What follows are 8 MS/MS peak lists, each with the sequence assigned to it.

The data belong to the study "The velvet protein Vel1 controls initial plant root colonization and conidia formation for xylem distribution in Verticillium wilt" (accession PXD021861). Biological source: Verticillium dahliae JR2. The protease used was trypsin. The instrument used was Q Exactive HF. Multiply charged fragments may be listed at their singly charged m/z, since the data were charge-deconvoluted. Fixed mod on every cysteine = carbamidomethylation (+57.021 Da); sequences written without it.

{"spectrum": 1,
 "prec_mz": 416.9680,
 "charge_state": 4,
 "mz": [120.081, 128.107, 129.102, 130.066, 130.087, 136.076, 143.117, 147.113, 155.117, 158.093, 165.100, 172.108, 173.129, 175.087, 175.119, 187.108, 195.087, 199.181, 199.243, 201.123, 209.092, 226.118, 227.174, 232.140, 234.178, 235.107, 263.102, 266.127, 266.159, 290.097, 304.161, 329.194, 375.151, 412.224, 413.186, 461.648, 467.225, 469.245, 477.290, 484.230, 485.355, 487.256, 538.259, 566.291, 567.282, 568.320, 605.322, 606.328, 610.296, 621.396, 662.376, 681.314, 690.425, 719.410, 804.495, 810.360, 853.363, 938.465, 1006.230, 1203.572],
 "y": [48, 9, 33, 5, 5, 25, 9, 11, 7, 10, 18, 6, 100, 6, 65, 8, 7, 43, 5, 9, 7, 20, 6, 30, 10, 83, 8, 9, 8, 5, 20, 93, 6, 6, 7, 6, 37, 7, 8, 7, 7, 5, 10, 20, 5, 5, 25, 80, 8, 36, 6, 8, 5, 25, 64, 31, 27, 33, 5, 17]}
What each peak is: {"329.194": "y(3)", "175.119": "y(1)", "232.140": "y(2)", "853.363": "b(7)", "226.118": "b(2)-NH3", "165.100": "y(3)++", "158.093": "y(1)-NH3", "568.320": "y(6)-H2O"}
Suggested sequence: NKDTCPHIIVGTPGR
Conf.: 0.90
Other candidates: n/a
Modified residues: only the fixed ones; Formula: C70H117N23O22S; Theoretical neutral mass: 1663.8464 Da; Precursor error: -2.1 ppm; Precursor neutral mass: 1663.843 Da

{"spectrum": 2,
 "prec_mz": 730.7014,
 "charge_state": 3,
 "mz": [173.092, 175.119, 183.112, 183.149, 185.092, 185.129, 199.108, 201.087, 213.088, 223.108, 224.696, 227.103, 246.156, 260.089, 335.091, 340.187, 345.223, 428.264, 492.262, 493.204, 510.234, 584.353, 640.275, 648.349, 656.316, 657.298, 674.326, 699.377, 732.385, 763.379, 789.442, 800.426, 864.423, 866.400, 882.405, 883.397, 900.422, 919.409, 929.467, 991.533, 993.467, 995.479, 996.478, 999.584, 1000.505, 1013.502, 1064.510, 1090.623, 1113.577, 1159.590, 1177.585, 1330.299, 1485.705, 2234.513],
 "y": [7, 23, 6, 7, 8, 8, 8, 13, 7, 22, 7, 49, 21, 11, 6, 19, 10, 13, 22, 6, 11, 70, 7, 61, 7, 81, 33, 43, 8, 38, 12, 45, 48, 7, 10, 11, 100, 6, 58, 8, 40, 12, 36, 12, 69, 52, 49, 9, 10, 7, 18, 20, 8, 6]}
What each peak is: {"900.422": "b(8)", "657.298": "b(6)-NH3", "584.353": "y(6)-CH4SO", "1000.505": "y(10)-CH4SO", "648.349": "y(6)", "929.467": "y(9)-CH4SO", "1013.502": "b(9)", "1064.510": "y(10)", "227.103": "int PE", "864.423": "y(8)", "800.426": "y(8)-CH4SO", "699.377": "y(7)-CH4SO", "993.467": "y(9)", "763.379": "y(7)", "996.478": "b(9)-NH3", "674.326": "b(6)", "175.119": "y(1)", "492.262": "y(4)", "246.156": "y(2)", "340.187": "int PEI", "1177.585": "y(11)", "201.087": "int AE", "428.264": "y(4)-CH4SO", "883.397": "b(8)-NH3", "510.234": "b(5)-NH3", "345.223": "y(3)", "882.405": "b(8)-H2O", "185.129": "int LA", "199.108": "int PE-CO", "173.092": "int AE-CO", "656.316": "b(6)-H2O", "1159.590": "y(11)-H2O"}
Suggested sequence: QGLNNFPEILAETDGVM[Oxidation]VAR
Conf.: 0.99
Other candidates: n/a
Modified residues: oxidation on M17; Formula: C94H152N26O32S; Theoretical neutral mass: 2189.0787 Da; Precursor error: +1.7 ppm; Precursor neutral mass: 2189.082 Da

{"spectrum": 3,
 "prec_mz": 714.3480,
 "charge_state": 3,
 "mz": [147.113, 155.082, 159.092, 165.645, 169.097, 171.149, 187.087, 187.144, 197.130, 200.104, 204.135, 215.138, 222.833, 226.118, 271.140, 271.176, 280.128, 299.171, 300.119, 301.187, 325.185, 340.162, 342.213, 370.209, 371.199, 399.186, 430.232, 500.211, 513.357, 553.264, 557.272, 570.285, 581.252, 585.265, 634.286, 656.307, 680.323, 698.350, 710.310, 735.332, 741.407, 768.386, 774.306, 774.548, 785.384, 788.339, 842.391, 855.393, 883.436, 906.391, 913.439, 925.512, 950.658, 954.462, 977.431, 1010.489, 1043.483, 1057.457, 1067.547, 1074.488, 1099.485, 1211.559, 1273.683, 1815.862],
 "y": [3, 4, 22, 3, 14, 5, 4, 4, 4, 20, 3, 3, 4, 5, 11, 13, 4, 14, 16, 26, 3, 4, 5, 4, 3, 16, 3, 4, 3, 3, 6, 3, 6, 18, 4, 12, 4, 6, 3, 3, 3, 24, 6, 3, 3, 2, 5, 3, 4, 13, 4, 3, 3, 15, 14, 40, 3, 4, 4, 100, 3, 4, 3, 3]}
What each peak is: {"1074.488": "y(11)", "1010.489": "y(11)-CH4SO", "301.187": "y(3)", "768.386": "b(9)", "159.092": "imm W", "200.104": "b(3)", "585.265": "int PSDVW", "300.119": "int PSD", "399.186": "int PSDV", "954.462": "b(10)", "977.431": "y(10)", "299.171": "b(4)", "169.097": "int AP", "271.176": "a(4)", "906.391": "y(9)", "698.350": "int PSDVWI", "226.118": "int PAG", "342.213": "a(5)", "340.162": "int PAGN", "634.286": "y(6)", "370.209": "b(5)", "913.439": "y(18)-NH3++", "280.128": "y(5)-H2O++", "155.082": "int PG", "1067.547": "b(11)", "1057.457": "y(11)-NH3", "735.332": "y(7)", "147.113": "y(1)", "430.232": "y(4)", "785.384": "y(15)-H2O++", "570.285": "y(6)-CH4SO", "204.135": "y(2)"}
Suggested sequence: AGAVAPSDVWIPAGNTGM[Oxidation]EPGK
Conf.: 0.99
Other candidates: n/a
Modified residues: oxidation on M18; Formula: C93H145N25O31S; Theoretical neutral mass: 2140.0259 Da; Precursor error: -1.7 ppm; Precursor neutral mass: 2140.022 Da

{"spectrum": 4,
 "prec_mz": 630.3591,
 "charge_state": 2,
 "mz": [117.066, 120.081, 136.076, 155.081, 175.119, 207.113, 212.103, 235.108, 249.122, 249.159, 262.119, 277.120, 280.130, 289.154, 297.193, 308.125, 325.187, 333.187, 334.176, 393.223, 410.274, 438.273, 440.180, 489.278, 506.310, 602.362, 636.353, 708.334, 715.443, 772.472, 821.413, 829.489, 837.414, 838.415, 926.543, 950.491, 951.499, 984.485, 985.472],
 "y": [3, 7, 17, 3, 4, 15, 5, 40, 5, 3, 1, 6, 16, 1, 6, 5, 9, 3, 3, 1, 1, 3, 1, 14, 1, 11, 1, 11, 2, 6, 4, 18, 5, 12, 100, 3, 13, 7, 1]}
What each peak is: {"926.543": "y(10)", "235.108": "b(2)", "829.489": "y(9)", "136.076": "imm Y", "207.113": "a(2)", "489.278": "y(5)", "602.362": "y(6)", "325.187": "int AVPG", "772.472": "y(8)", "212.103": "int PGG", "175.119": "y(1)", "438.273": "int PGGLI", "155.081": "int PG", "333.187": "y(3)", "334.176": "b(3)", "715.443": "y(7)"}
Suggested sequence: YAVPGGLIGVGTR
Conf.: 0.99
Other candidates: n/a
Modified residues: none; Formula: C57H94N16O16; Theoretical neutral mass: 1258.7034 Da; Precursor error: +0.2 ppm; Precursor neutral mass: 1258.704 Da

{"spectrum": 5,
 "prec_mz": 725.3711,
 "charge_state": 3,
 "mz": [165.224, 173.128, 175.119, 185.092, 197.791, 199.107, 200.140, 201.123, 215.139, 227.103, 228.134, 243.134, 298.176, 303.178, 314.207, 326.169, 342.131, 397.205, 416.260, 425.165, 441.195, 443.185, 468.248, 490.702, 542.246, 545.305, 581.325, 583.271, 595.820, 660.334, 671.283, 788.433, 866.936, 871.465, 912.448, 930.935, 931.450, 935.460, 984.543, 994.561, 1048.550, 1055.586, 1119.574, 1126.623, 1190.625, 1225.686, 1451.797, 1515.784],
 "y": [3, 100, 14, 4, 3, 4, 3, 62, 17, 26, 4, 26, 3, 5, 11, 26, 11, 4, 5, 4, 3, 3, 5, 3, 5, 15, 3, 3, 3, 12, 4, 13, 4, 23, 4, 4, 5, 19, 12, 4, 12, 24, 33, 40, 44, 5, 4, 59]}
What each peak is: {"173.128": "a(2)", "201.123": "b(2)", "1515.784": "y(13)", "1190.625": "y(10)", "1126.623": "y(10)-CH4SO", "1119.574": "y(9)", "227.103": "int PE", "243.134": "int IE", "326.169": "int PEV", "1055.586": "y(9)-CH4SO", "871.465": "y(7)-CH4SO", "935.460": "y(7)", "215.139": "int IE-CO", "545.305": "y(4)", "175.119": "y(1)", "788.433": "y(6)", "984.543": "y(8)-CH4SO", "660.334": "y(5)", "1048.550": "y(8)", "342.131": "int DPE", "314.207": "b(3)", "416.260": "y(3)", "1225.686": "y(11)-CH4SO", "468.248": "int PEVAA", "303.178": "y(2)", "199.107": "int PE-CO", "595.820": "y(10)++", "441.195": "int DPEV"}
Suggested sequence: SLIETDPEVAAIM[Oxidation]KDEIQR
Conf.: 0.99
Other candidates: n/a
Modified residues: oxidation on M13; Formula: C92H156N24O34S; Theoretical neutral mass: 2173.0936 Da; Precursor error: -1.0 ppm; Precursor neutral mass: 2173.091 Da

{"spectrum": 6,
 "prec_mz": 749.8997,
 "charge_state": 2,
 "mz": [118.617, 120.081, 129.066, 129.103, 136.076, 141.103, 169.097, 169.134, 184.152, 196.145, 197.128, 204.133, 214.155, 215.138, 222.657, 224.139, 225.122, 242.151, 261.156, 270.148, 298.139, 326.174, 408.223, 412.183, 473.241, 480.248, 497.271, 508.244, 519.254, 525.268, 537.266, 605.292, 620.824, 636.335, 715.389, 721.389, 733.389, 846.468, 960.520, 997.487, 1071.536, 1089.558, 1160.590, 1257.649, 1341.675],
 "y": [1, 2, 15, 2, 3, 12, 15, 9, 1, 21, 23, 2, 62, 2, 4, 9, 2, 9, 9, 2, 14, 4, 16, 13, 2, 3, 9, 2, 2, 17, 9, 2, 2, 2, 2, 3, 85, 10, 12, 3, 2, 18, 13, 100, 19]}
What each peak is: {"1257.649": "y(12)", "733.389": "y(7)", "214.155": "a(2)", "197.128": "int PV", "1089.558": "y(10)", "525.268": "int PAENL", "408.223": "y(4)", "169.097": "int PA", "298.139": "int PAE", "412.183": "int PAEN", "1160.590": "y(11)", "960.520": "y(9)", "141.103": "int PA-CO", "846.468": "y(8)", "169.134": "int PV-CO", "224.139": "b(2)-H2O", "242.151": "b(2)", "537.266": "y(5)", "261.156": "y(3)", "519.254": "y(5)-H2O", "473.241": "int PVEF", "636.335": "y(6)", "129.103": "y(1)-H2O", "204.133": "y(2)", "1071.536": "y(10)-H2O", "120.081": "imm F", "225.122": "b(2)-NH3"}
Suggested sequence: QIPAENLPVEFGGK
Conf.: 0.99
Other candidates: n/a
Modified residues: none; Formula: C68H107N17O21; Theoretical neutral mass: 1497.7827 Da; Precursor error: +1.4 ppm; Precursor neutral mass: 1497.785 Da

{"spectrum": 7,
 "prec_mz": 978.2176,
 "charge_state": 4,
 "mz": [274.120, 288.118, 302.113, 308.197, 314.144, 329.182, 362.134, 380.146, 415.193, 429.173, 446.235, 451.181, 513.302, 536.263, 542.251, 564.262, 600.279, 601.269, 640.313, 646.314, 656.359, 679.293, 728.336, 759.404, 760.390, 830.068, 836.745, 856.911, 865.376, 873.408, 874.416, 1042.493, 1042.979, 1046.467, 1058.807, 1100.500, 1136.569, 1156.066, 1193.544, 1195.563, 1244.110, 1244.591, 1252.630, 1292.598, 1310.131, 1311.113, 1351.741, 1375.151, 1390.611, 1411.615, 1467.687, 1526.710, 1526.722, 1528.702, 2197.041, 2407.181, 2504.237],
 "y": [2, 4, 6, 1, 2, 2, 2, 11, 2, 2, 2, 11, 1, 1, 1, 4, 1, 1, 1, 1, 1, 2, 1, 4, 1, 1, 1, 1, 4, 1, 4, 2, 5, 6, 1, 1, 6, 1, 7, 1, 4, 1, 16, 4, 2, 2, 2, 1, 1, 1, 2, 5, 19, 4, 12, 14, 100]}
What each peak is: {"2504.237": "y(23)", "1526.722": "y(14)", "1252.630": "y(23)++", "2407.181": "y(22)", "2197.041": "y(20)", "451.181": "b(4)", "380.146": "b(3)", "1193.544": "y(11)", "1046.467": "y(10)", "302.113": "int DW", "288.118": "int TDA", "564.262": "b(5)", "1244.110": "y(23)-NH3++", "865.376": "b(7)", "1292.598": "y(12)", "759.404": "y(7)", "874.416": "y(8)", "679.293": "b(6)", "1042.493": "y(19)++", "314.144": "int NAQ", "362.134": "b(3)-H2O", "446.235": "y(4)", "429.173": "int NAQD", "274.120": "int DW-CO", "1310.131": "y(24)++", "308.197": "int PPI", "1195.563": "y(22)-NH3++", "646.314": "y(6)", "873.408": "b(23)+++"}
Suggested sequence: YTDAIDWLNAQDPPILNEEGKPHVFGDDIAEAAER
Conf.: 0.99
Other candidates: n/a
Modified residues: none; Formula: C173H257N45O59; Theoretical neutral mass: 3908.8493 Da; Precursor error: -2.1 ppm; Precursor neutral mass: 3908.841 Da

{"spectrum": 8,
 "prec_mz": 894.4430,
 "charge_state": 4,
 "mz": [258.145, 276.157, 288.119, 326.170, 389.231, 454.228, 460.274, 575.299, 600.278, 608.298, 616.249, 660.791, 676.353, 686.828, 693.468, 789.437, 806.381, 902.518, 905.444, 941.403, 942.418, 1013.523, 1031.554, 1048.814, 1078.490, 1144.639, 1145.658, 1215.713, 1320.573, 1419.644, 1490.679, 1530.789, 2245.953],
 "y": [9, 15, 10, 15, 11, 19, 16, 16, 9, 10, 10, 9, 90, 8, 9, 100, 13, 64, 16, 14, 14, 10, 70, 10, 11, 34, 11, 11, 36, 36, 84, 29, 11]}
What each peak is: {"789.437": "y(7)", "676.353": "y(6)", "1490.679": "b(16)", "1031.554": "y(9)", "902.518": "y(8)", "1419.644": "b(15)", "1320.573": "b(14)", "1144.639": "y(10)", "1530.789": "y(14)", "454.228": "int PDIQ", "905.444": "b(9)", "460.274": "y(4)", "575.299": "y(5)", "276.157": "y(2)", "326.170": "int PDI", "806.381": "b(8)", "288.119": "int TAD", "660.791": "b(14)++", "258.145": "y(2)-H2O"}
Suggested sequence: KYGQSAGNVGDEGGVAPDIQTADEALELITDAIEK
Conf.: 0.90
Other candidates: n/a
Modified residues: none; Formula: C152H244N40O59; Theoretical neutral mass: 3573.7322 Da; Precursor error: +3.0 ppm; Precursor neutral mass: 3573.743 Da